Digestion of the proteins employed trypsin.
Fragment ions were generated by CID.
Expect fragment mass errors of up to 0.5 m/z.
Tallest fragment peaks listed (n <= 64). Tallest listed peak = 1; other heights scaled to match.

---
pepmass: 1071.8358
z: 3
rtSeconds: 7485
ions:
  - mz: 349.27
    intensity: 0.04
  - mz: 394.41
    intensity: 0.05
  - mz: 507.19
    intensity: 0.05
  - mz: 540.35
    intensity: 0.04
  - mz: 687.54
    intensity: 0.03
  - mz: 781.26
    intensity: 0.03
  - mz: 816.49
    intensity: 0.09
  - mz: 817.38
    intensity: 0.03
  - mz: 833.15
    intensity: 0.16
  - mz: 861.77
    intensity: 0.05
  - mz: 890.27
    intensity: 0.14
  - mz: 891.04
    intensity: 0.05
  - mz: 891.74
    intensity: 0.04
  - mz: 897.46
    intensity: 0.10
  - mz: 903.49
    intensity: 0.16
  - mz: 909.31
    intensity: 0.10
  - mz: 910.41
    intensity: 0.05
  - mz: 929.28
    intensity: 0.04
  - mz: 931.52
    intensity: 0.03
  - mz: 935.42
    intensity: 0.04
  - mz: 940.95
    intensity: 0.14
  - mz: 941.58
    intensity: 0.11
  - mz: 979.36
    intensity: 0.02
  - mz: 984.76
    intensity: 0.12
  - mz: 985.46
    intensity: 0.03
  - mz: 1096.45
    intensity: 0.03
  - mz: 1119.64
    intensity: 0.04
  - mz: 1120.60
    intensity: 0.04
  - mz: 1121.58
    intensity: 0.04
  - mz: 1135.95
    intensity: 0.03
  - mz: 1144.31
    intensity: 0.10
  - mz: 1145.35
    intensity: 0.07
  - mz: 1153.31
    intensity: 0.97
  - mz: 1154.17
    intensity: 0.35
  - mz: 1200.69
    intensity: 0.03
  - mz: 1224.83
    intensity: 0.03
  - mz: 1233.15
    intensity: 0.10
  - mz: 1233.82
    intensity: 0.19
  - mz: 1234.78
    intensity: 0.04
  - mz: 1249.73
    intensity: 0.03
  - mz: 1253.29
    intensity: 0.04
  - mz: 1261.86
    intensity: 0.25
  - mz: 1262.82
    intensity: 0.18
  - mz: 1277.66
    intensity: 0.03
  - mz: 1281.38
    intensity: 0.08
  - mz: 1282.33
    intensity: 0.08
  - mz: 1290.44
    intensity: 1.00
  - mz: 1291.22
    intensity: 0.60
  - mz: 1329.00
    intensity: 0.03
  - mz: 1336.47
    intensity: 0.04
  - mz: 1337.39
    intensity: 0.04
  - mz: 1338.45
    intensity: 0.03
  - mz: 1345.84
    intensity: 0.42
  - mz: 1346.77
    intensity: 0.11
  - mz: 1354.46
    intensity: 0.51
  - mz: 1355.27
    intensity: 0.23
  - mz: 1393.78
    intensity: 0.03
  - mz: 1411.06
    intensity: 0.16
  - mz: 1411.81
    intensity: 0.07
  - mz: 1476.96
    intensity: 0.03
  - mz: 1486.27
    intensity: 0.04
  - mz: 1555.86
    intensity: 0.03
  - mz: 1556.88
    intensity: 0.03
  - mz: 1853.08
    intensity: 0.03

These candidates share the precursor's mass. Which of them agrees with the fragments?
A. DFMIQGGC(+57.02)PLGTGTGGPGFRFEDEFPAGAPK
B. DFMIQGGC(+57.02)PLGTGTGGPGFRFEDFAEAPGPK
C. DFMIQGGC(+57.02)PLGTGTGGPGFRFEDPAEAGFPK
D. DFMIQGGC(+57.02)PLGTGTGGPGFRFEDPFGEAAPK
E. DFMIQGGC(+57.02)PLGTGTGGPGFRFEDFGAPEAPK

A
The b and y ion matches total 20 for A, 17 for B, 18 for C, 17 for D and 18 for E.

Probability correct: 0.99
What each peak is: 540.35 -> y6; 687.54 -> y7; 816.49 -> y8; 931.52 -> y9; 833.15 -> y15^2+; 861.77 -> y16^2+; 890.27 -> y17^2+; 1153.31 -> y23^2+; 1233.15 -> y24^2+; 1261.86 -> y25^2+; 1290.44 -> y26^2+; 1354.46 -> y27^2+; 903.49 -> y27^3+; 1411.06 -> y28^2+; 984.76 -> y29^3+; 507.19 -> b4; 909.31 -> b8; 1119.64 -> b10; 1277.66 -> b12; 1144.31 -> y23-18^2+; 897.46 -> y27-18^3+ or y27-17^3+; 940.95 -> y18^2+ or y28^3+; 817.38 -> y8 isotope; 910.41 -> b8 isotope